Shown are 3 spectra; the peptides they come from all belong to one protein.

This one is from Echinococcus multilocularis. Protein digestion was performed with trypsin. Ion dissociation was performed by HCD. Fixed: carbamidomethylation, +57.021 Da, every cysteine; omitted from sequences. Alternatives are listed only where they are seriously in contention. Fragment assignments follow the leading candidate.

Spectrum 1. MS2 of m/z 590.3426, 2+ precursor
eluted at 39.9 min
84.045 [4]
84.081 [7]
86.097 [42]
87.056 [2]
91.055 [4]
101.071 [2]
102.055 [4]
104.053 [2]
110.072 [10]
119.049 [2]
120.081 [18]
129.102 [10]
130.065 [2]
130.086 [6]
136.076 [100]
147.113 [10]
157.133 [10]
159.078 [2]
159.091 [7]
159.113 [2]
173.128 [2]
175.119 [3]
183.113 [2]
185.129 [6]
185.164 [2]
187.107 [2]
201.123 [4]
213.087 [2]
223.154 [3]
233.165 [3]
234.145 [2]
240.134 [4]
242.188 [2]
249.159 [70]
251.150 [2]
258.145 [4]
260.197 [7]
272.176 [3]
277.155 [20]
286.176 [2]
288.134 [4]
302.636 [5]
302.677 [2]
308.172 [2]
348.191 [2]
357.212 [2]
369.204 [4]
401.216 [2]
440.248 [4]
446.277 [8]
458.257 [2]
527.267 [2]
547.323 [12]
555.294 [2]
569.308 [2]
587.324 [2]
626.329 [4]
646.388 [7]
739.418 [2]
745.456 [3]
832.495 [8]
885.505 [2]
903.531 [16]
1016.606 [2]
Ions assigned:
147.113  y1 +K
260.197  y2 +L
446.277  y3 +W
547.323  y4 +T
646.388  y5 +V
745.456  y6 +V
832.495  y7 +S
903.531  y8 +A
1016.606  y9 +L
277.155  b2 +YL
348.191  b3 +A
129.102  y1-18
130.086  y1-17
242.188  y2-18
249.159  a2
157.133  int. LA-28
159.078  int. AS
159.113  int. SV-28
173.128  int. VT-28
183.113  int. VT-18
185.129  int. LA
187.107  int. SV
201.123  int. VT
240.134  int. ASV-18
258.145  int. ASV
286.176  int. SVV
288.134  int. TW
357.212  int. ASVV
401.216  int. TWL
84.081  imm K-17
86.097  imm L/I
136.076  imm Y
159.091  imm W
Match: YLASVVTWLK
Assignment confidence: 99%
Could also be: -

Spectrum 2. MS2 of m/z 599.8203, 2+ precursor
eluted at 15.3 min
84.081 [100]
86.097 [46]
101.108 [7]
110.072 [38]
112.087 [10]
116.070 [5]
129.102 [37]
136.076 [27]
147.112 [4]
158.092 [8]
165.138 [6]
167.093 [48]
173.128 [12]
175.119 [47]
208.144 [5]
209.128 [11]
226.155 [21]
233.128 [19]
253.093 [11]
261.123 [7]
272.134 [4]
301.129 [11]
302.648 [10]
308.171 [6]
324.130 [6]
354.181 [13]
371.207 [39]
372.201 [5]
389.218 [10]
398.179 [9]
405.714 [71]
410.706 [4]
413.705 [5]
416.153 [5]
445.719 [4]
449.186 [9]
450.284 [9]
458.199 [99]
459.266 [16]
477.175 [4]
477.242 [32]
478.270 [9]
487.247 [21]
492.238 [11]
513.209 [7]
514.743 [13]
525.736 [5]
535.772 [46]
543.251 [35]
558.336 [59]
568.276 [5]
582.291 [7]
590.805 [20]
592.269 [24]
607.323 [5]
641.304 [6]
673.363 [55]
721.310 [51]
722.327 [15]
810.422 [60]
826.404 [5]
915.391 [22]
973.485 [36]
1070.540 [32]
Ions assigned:
175.119  y1 +R
459.266  y4 +GNL
558.336  y5 +V
673.363  y6 +D
810.422  y7 +H
405.714  y7^2
973.485  y8 +Y
487.247  y8^2
1070.540  y9 +P
535.772  y9^2
226.155  b2 +KP
389.218  b3 +Y
641.304  b5 +HD
158.092  y1-17
208.144  b2-18
209.128  b2-17
371.207  b3-18
101.108  a1
233.128  int. PY-28
253.093  int. HD
261.123  int. PY
301.129  int. YH
398.179  int. PYH
513.209  int. PYHD
84.081  imm K-17
86.097  imm L/I
110.072  imm H
112.087  imm R-17
136.076  imm Y
Match: KPYHDVGNLR
Assignment confidence: 99%
Could also be: -

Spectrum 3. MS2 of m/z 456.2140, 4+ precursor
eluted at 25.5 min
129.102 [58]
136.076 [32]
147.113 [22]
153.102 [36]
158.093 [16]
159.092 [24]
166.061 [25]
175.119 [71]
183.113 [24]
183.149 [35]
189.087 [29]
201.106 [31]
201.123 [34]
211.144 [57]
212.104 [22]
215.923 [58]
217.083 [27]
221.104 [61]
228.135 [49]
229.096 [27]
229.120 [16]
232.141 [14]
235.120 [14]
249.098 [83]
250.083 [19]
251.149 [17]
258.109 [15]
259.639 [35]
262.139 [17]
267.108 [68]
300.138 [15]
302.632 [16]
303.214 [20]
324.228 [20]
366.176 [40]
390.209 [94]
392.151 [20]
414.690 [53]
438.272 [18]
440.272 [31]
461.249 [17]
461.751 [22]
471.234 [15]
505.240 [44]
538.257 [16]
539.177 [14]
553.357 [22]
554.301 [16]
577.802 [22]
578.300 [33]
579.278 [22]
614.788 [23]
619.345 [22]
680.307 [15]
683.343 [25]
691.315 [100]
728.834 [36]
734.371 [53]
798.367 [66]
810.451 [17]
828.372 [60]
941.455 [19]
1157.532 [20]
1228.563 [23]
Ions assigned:
175.119  y1 +R
232.141  y2 +G
390.209  y4 +GT
505.240  y5 +D
691.315  y6 +W
828.372  y7 +H
414.690  y7^2
941.455  y8 +L
471.234  y8^2
1157.532  y10 +SE
1228.563  y11 +A
614.788  y11^2
680.307  y12^2 +M
728.834  y13^2 +P
229.120  b2 +VE
366.176  b3 +H
158.093  y1-17
201.123  a2
300.138  int. PMA
159.092  imm W
Match: VEHPMASELHWDGTGR
Assignment confidence: 99%
Could also be: -

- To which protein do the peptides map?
  Eukaryotic translation initiation factor 3 subunit B (EmuJ_000445000, A0A068Y295).

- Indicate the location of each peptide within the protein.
  KPYHDVGNLR (127-136), VEHPMASELHWDGTGR (508-523), YLASVVTWLK (524-533).

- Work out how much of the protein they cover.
  Sequence coverage is 5% (36 of 670 residues).